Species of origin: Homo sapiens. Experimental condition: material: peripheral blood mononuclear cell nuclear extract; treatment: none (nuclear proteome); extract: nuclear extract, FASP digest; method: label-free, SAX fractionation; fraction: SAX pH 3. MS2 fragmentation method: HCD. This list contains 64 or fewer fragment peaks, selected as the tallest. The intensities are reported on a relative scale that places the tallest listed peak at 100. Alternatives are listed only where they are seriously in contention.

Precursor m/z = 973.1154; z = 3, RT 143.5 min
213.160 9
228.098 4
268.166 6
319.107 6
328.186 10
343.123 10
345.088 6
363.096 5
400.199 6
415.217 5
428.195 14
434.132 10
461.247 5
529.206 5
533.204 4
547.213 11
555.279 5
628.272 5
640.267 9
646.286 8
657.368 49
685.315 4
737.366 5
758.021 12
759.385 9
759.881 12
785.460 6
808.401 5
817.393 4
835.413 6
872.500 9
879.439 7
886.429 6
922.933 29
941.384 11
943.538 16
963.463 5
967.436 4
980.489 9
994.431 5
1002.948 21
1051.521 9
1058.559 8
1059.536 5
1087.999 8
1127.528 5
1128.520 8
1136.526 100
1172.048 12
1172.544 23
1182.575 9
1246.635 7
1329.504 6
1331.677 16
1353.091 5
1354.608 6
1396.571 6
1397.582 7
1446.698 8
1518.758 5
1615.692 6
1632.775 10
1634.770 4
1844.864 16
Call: LVDSC(+57.02)APGLC(+57.02)PDWDSWDASKPVTNAR
Assignment confidence: 0.99
Other candidates: nothing close
Theoretical neutral mass: 2916.3171 Da
Error: +2.5 ppm
Share of listed intensity explained: 66%
Source protein: Filamin-A (FLNA, P21333)
Protein's organism: Homo sapiens
Measured neutral mass: 2916.324 Da
Order taken from the database: L1-V2, G8-L9, P11-D12, S15-W16, P21-V22, T23-R26
Ions assigned: 213.16 is b2+, 268.17 is PGL internal, 319.11 is SC(+57.02)A internal, 328.19 is b3+, 345.09 is DSC(+57.02)-H2O internal, 363.10 is DSC(+57.02) internal, 415.22 is b4+, 428.20 is PGLC(+57.02) internal, 434.13 is DSC(+57.02)A internal, 461.25 is y4+, 628.27 is b6-H2O+, 646.29 is b6+, 657.37 is y6+, 785.46 is y7+, 872.50 is y8+, 922.93 is y16++, 943.54 is y9+, 967.44 is precursor-NH3+++, 994.43 is y17-NH3++, 1002.95 is y17++, 1058.56 is y10+, 1088.00 is y19++, 1127.53 is y20-H2O++, 1136.53 is y20++, 1172.05 is y21++, 1172.54 is y21++ 13C, 1331.68 is y12+, 1353.09 is y24++, 1446.70 is y13+, 1632.78 is y14+, 1844.86 is y16+